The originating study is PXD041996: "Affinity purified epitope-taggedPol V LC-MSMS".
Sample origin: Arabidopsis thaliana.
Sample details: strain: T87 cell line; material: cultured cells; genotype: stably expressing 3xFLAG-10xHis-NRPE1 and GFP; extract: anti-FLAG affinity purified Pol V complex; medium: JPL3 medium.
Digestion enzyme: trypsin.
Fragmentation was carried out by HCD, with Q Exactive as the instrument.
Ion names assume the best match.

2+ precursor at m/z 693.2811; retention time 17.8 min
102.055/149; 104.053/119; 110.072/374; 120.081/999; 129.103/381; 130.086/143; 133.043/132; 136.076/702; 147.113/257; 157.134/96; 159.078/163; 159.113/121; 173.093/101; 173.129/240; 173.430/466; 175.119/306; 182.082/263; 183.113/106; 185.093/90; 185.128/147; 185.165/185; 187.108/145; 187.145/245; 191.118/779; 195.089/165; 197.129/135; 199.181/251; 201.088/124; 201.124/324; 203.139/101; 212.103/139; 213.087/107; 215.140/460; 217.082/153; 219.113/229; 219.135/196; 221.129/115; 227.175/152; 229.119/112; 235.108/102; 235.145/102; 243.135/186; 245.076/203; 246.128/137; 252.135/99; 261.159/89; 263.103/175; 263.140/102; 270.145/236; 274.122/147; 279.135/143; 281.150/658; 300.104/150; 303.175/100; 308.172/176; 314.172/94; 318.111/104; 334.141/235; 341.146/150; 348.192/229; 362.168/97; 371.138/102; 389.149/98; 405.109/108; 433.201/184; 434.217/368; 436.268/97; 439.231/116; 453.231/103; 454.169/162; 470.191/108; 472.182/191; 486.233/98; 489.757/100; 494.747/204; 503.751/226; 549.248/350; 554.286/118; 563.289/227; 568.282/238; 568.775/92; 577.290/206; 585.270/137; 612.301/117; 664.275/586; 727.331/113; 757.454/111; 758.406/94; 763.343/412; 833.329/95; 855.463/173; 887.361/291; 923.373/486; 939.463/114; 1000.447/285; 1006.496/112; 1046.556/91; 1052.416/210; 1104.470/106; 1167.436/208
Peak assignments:
imm. F	120.081
a2	191.118
y5	664.275
y7	923.373
y6	763.343
y3	434.217
y4	549.248
y1	175.119
b3	334.141
b2	219.113
y8	1052.416
y9	1167.436
imm. E	102.055
imm. C(cam)	133.043
imm. M	104.053
internal DEC(cam)	405.109
internal EC(cam)V-H2O	371.138
y2	303.175
internal EC(cam)V	389.149
Likeliest peptide: AFDEC(cam)VDDMQR
Estimated probability: 99%
Other candidates: none
PTMs: carbamidomethylation on C5 | Elemental formula: C55H84N16O22S2 | Backbone bonds with an ion: 9 of 10 | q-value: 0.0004 | Stretches of unproven order: A1-F2